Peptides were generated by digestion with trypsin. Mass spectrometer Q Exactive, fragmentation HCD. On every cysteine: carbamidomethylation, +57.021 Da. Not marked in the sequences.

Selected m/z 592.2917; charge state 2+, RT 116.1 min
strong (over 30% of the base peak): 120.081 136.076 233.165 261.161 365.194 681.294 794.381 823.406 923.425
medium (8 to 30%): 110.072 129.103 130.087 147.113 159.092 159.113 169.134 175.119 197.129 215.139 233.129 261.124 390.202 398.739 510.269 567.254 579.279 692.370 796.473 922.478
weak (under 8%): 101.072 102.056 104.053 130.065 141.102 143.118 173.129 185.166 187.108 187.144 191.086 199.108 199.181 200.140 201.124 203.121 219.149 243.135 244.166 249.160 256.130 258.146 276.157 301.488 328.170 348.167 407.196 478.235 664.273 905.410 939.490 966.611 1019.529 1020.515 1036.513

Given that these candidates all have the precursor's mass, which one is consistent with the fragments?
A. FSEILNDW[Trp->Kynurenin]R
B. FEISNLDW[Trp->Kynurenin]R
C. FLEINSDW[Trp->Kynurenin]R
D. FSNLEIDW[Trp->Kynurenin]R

C fits best.

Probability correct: 90%
Peak identities: 175.119: y(1) | 365.194: y(2) | 567.254: y(4) | 681.294: y(5) | 794.381: y(6) | 923.425: y(7) | 1036.513: y(8) | 261.161: b(2) | 390.202: b(3) | 348.167: y(2)-NH3 | 664.273: y(5)-NH3 | 905.410: y(7)-H2O | 233.165: a(2) | 215.139: LE-CO internal | 243.135: LE internal | 102.056: imm E | 120.081: imm F | 159.092: imm W